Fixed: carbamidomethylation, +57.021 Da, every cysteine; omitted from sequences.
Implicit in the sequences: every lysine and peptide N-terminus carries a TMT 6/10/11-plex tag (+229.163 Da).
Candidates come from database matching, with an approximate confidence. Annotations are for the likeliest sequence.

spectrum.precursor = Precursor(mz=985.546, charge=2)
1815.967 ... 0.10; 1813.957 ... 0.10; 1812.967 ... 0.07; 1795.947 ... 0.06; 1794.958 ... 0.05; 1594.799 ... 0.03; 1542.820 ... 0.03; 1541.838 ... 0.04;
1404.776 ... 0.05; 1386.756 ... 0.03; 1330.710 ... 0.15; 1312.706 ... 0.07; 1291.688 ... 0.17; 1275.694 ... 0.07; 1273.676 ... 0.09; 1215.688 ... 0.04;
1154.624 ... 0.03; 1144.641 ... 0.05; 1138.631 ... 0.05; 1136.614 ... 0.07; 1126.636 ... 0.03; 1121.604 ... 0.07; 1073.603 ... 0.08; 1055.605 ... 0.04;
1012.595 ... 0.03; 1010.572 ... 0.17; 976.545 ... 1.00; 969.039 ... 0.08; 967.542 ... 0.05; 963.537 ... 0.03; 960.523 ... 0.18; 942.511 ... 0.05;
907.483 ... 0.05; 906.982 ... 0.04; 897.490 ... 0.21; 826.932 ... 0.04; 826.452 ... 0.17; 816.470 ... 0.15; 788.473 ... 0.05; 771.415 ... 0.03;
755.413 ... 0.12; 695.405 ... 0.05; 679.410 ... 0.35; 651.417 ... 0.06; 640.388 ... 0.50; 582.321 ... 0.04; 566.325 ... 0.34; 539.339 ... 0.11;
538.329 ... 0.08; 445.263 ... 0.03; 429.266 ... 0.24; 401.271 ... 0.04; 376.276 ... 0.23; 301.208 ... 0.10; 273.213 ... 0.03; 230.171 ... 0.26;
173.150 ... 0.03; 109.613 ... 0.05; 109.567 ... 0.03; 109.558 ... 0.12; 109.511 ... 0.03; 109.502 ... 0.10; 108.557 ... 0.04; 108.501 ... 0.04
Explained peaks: 376.276 (y1+ +K); 539.339 (y2+ +Y); 640.388 (y3+ +T); 755.413 (y4+ +D); 826.452 (y5+ +A); 897.490 (y6+ +A); 1010.572 (y7+ +L); 1138.631 (y8+ +Q); 1291.688 (y9+ +H[Oxidation]); 1404.776 (y10+ +L); 1541.838 (y11+ +H); 771.415 (y11++); 301.208 (b1+ +A); 429.266 (b2+ +Q); 566.325 (b3+ +H); 679.410 (b4+ +L); 960.523 (b6+ +H[Oxidation]Q); 1073.603 (b7+ +L); 1144.641 (b8+ +A); 1215.688 (b9+ +A); 1330.710 (b10+ +D); 1121.604 (y8-NH3+); 1273.676 (y9-H2O+); 1386.756 (y10-H2O+); 826.932 (y12-NH3++); 942.511 (b6-H2O+); 1055.605 (b7-H2O+); 1126.636 (b8-H2O+); 1312.706 (b10-H2O+); 273.213 (a1+); 401.271 (a2+); 538.329 (a3+); 651.417 (a4+); 976.545 (prec-H2O++); 230.171 (cleaved tag)
Peptide: AQHLH[Oxidation]QLAADTYK - 0.55
Neutral mass: 1969.077 Da

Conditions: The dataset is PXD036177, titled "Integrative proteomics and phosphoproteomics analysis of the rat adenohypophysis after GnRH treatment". The sample comes from Rattus norvegicus. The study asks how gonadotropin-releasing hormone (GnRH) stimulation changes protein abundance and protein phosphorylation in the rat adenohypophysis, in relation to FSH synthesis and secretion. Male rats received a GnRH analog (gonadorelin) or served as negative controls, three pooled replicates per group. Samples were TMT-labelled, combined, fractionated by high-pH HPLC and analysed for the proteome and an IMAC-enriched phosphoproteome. Sample details: material: adenohypophysis; multiplexed conditions: negative control and GnRH (gonadorelin) treated. The proteins had been digested by trypsin. Peptides were fragmented with HCD and the spectra were recorded on Q Exactive HF.